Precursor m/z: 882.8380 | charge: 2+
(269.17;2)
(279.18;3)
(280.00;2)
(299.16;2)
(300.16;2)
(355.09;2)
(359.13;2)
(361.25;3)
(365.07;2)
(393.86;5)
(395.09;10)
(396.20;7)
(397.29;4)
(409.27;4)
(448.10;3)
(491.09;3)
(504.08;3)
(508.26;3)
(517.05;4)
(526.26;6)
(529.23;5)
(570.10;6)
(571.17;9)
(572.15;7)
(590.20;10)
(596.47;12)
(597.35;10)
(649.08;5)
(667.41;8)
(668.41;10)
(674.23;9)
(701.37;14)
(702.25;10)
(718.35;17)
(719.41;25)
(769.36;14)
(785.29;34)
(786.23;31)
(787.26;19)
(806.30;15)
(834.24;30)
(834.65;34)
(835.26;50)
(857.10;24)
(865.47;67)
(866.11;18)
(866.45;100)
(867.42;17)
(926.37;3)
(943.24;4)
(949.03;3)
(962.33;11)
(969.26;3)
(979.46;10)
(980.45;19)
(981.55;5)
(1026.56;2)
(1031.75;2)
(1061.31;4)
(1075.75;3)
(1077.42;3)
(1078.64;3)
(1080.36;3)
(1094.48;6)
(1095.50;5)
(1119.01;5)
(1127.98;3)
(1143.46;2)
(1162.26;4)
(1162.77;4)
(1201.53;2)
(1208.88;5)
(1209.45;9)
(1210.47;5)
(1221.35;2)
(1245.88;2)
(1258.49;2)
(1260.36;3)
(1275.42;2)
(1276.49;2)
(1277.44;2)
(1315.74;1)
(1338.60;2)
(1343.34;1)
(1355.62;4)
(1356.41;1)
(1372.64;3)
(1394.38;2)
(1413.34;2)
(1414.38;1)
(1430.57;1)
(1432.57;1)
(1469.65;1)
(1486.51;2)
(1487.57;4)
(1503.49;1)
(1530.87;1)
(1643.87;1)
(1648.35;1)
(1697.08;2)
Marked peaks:
* 718.35 = y7
* 979.46 = y10
* 1094.48 = y11
* 279.18 = b2
* 1275.42 = b11
* 701.37 = y7-NH3
* 962.33 = y10-NH3
* 1077.42 = y11-NH3
* 769.36 = b6-NH3
* 943.24 = b8-NH3
* 529.23 = a4
* 1276.49 = b11 M+1
First choice: YDDYNDSSSNNGNGSR, 0.99
Modifications: none; Calculated mass: 1763.6619 Da; Mass error: -0.3 ppm; Source protein: Serine/arginine (SR)-type shuttling mRNA binding protein GBP2 (GBP2, P25555); Taxon: Saccharomyces cerevisiae; Precursor neutral mass: 1763.661 Da; Stretches of unproven order: Y1-D2, D3-N5, G12-R16

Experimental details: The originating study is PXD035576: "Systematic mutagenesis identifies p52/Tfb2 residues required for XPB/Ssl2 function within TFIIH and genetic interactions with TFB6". The sample derives from Saccharomyces cerevisiae. The sample: material: Rad3-protein A immunoprecipitate (TFIIH) from whole-cell extract; medium: CSM minus leucine; extract: IgG pull-down, TEV elution, trypsin digest. Enzyme: trypsin. Acquired on Orbitrap Eclipse. Fragment m/z values are accurate only to about 0.5.